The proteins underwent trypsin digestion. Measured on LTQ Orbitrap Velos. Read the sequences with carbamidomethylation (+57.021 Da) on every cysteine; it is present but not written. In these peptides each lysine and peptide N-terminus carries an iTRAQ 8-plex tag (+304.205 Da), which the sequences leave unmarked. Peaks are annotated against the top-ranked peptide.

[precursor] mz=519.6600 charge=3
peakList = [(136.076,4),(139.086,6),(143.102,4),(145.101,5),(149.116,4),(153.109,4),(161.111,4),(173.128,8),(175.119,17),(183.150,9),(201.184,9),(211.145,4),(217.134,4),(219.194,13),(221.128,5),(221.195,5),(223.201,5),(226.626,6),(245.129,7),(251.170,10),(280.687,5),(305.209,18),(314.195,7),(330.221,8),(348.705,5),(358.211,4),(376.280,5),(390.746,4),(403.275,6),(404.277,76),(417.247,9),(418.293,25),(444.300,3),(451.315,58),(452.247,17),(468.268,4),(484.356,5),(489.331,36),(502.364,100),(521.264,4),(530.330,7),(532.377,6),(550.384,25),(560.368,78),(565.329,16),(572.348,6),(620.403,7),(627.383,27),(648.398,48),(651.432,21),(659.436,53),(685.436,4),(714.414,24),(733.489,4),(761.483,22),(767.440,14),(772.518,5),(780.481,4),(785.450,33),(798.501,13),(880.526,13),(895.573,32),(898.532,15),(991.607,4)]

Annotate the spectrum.
175.119,y1+ +R
417.247,y3+ +LE
530.330,y4+ +I
627.383,y5+ +P
314.195,y5++
714.414,y6+ +S
785.450,y7+ +A
898.532,y8+ +L
418.293,b1+ +I
489.331,b2+ +A
560.368,b3+ +A
659.436,b4+ +V
772.518,b5+ +L
348.705,y6-H2O++
767.440,y7-H2O+
880.526,y8-H2O+
532.377,a3+

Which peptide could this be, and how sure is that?
IAAVLASPILER - 0.99

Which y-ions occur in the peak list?
y1, y3, y4, y5, y6, y7 and y8.

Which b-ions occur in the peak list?
b1, b2, b3, b4 and b5.

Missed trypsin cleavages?
No.

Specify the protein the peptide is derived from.
C2 DOCK-type domain-containing protein (PTTT1_LOCUS44131, A0A8J9SF80), residues 1790 to 1801.